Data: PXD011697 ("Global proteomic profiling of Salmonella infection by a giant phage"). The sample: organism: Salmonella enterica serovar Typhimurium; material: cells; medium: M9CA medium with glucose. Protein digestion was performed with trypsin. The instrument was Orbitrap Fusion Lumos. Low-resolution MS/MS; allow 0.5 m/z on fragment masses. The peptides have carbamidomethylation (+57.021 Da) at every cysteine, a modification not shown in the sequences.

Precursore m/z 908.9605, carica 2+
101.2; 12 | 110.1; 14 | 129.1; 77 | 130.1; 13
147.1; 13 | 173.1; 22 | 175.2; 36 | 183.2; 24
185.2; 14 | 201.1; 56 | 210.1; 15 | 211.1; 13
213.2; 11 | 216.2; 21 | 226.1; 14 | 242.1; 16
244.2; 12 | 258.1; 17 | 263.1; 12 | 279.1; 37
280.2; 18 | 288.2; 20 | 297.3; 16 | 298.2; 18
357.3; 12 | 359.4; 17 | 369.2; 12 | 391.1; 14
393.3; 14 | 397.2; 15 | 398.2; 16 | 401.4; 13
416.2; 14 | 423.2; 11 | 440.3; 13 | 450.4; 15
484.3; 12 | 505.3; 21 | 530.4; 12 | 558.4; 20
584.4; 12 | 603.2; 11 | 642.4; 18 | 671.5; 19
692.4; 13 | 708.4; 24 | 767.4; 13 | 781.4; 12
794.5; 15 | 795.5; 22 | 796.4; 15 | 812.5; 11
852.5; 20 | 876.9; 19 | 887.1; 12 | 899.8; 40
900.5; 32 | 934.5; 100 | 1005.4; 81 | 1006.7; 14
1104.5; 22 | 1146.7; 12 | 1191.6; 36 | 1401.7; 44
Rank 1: AESQPLSVAPEGAEYLR
Match probability: 0.99
Mods: none | Calculated mass: 1815.9003 Da | Mass error: +3.4 ppm | Neutral mass: 1815.906 Da | Residues the ladder does not order: A1-E2, S3-Q4, P5-L6, P10-E11, G12-L16
Annotated peaks: {"173.1": "a2", "175.2": "y1", "183.2": "b2-H2O", "201.1": "b2", "288.2": "b3 or y2", "398.2": "b4-H2O", "416.2": "b4", "708.4": "y6", "812.5": "b8", "899.8": "p-H2O^2+", "934.5": "y8", "1005.4": "y9", "1104.5": "y10", "1191.6": "y11", "1401.7": "y13"}